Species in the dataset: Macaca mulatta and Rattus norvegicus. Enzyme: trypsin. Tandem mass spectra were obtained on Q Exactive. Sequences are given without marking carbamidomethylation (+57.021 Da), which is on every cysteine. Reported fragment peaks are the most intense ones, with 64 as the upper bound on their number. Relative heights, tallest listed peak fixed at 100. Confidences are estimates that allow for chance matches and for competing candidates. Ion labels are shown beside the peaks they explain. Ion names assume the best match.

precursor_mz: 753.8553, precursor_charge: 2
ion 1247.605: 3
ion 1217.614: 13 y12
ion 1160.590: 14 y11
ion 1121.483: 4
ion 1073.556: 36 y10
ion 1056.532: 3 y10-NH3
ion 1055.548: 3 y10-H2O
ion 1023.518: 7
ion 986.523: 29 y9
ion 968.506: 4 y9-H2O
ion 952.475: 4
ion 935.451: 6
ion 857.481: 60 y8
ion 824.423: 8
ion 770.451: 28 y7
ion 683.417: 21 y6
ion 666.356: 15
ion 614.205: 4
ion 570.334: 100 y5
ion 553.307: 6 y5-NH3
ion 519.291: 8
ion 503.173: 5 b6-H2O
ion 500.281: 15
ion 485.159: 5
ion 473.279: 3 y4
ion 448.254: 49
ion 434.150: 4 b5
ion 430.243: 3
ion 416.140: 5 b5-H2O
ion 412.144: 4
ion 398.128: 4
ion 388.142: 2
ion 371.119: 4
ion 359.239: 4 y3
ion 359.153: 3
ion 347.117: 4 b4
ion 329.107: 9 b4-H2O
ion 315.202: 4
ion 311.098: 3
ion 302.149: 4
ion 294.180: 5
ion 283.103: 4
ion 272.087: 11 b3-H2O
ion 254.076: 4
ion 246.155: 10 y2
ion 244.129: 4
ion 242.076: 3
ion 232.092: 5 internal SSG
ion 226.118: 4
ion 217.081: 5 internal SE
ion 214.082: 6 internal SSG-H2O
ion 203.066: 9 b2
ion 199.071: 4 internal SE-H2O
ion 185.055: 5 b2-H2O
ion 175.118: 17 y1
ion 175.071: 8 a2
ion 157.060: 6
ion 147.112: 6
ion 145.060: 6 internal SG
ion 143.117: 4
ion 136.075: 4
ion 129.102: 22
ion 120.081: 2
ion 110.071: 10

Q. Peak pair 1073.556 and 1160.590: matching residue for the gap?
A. The observed gap, 87.034, agrees with the residue mass of serine (S), 87.032.

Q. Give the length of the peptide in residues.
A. Its length is 15 residues.

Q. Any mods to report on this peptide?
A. Yes, namely deamidation on N1.

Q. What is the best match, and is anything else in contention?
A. N(deam)SSGSSESSLPNLAR
Confidence: 98%
Other contenders: none